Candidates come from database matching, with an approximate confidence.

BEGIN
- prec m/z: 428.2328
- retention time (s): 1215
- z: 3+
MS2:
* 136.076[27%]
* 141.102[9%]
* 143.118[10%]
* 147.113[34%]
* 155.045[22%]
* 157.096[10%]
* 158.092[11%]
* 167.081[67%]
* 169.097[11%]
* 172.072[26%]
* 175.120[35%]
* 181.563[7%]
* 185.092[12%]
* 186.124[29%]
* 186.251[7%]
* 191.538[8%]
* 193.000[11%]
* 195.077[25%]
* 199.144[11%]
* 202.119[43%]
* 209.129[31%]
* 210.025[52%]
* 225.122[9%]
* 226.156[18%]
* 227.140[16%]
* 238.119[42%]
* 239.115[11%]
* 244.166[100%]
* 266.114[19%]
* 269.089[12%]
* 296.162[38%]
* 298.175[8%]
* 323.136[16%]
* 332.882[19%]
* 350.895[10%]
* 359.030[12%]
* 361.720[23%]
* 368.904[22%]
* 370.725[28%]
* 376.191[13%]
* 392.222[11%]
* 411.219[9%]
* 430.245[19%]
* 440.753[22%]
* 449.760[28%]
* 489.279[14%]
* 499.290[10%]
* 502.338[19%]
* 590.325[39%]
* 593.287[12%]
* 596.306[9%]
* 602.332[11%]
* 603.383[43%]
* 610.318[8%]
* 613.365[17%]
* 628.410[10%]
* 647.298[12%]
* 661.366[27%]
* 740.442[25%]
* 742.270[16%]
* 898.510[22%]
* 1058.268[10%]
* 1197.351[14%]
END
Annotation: y(1) 175.120 | y(4) 502.338 | y(5) 603.383 | y(6) 740.442 | y(6)^2+ 370.725 | y(8) 898.510 | y(8)^2+ 449.760 | y(9)^2+ 499.290 | b(2) 172.072 | y(1)-NH3 158.092 | y(6)-H2O^2+ 361.720 | y(8)-H2O^2+ 440.753 | b(2)-NH3 155.045 | b(3)-NH3 269.089
Shortlist:
1) GNNVGTHTTLLR: 99%
Mods: none
Elemental formula: C53H91N19O18
Theoretical neutral mass: 1281.6789 Da
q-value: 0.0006
Precursor neutral mass: 1281.677 Da
Residues the ladder does not order: G1-N2, G5-T6, T9-L11

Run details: The sample: organism: Plasmodium falciparum. Digestion of the proteins employed trypsin. Fragmentation: HCD.